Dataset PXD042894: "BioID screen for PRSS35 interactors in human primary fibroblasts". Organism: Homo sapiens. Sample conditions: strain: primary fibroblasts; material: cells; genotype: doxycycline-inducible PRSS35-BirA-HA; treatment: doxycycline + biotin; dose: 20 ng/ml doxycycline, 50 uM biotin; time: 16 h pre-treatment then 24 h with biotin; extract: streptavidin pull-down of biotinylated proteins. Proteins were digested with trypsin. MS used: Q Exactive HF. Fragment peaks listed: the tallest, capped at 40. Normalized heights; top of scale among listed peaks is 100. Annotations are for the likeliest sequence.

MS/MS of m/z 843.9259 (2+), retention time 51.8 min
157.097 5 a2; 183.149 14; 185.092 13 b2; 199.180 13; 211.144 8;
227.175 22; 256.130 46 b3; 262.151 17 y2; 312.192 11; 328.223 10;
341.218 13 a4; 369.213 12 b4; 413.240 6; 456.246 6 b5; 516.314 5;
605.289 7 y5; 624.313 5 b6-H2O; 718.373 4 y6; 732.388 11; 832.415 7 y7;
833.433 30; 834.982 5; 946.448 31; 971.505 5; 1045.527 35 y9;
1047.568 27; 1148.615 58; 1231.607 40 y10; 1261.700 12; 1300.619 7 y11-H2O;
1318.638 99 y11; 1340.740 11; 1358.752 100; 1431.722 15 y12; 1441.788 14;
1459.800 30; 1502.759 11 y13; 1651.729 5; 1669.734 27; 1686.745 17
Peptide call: SPAISWVNNLEVDSR (near certain, 99%)
PTMs: none; Share of listed intensity explained: 42%; Precursor neutral mass: 1685.837 Da; Residues whose order the peaks leave open: S1-P2, V7-N8, E11-D13, S14-R15
Probable second peptide in the scan: LLTPITTLTSEQIQK, charge 2, m/z 843.49; its peaks: b2 227.175; b3 328.223; y4 516.314; y6 732.388; y7 833.433; y9 1047.568; y10 1148.615; y11 1261.700; y12 1358.752; y13 1459.800